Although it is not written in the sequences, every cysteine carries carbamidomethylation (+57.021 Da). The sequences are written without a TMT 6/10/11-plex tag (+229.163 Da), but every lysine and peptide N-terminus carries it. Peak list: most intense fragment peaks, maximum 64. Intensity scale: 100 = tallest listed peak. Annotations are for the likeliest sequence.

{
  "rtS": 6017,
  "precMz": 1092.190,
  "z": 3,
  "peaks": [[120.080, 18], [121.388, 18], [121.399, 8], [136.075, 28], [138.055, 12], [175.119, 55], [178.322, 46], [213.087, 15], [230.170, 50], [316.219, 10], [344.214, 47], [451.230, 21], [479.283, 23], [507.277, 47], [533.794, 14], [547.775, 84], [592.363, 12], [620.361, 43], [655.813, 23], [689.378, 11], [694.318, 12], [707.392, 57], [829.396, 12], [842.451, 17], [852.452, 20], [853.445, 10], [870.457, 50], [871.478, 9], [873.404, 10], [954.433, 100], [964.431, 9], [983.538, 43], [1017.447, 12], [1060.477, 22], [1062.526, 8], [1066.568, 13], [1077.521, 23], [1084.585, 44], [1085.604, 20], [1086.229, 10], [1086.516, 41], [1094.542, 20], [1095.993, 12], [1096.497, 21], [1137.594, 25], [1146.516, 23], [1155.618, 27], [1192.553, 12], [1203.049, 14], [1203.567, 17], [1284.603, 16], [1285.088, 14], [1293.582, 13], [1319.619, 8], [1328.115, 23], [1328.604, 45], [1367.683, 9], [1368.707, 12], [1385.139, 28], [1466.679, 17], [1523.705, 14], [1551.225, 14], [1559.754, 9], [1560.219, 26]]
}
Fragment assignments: y1 +R = 175.119; y3 +FE = 451.230; y5 +NE = 694.318; y8 +IMR = 1094.542; y8^2 = 547.775; y10^2 +TD = 655.813; y15^2 = 954.433; y17^2 +PD = 1060.477; y18^2 +A = 1095.993; y19^2 +T = 1146.516; y20^2 +L = 1203.049; y21^2 +Y = 1284.603; y22^2 +S = 1328.115; b1 +N = 344.214; b2 +Y = 507.277; b3 +L = 620.361; b4 +S = 707.392; b5 +Y = 870.457; b6 +L = 983.538; b7 +T = 1084.585; b8 +A = 1155.618; y7-NH3 = 964.431; y8-NH3 = 1077.521; y9-NH3 = 1192.553; y10-NH3 = 1293.582; b4-H2O = 689.378; b5-H2O = 852.452; b7-H2O = 1066.568; a1 = 316.219; a2 = 479.283; a3 = 592.363; precursor-NH3^3 = 1086.516; int(PD) = 213.087; imm(F) = 120.080; imm(Y) = 136.075; tag ion = 230.170; y18^2 M+1 = 1096.497
Putative peptide: NYLSYLTAPDYSAFETDIMRNEFER (prob. 99%)
PTMs: only the fixed ones
Formula: C144[13C]4H217N34[15N]O47S
Backbone bonds with an ion: 14 of 24
Source protein: Pre-mRNA-splicing factor SPF27 (BCAS2, O75934)
Residues: 48-72
Species: Homo sapiens
Observed mass: 3273.548 Da

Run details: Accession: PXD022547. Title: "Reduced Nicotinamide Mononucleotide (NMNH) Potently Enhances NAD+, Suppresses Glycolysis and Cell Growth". Organism(s): Homo sapiens. Enzyme: trypsin. The measurements used Orbitrap Fusion Lumos as the mass spectrometer and HCD for fragmentation.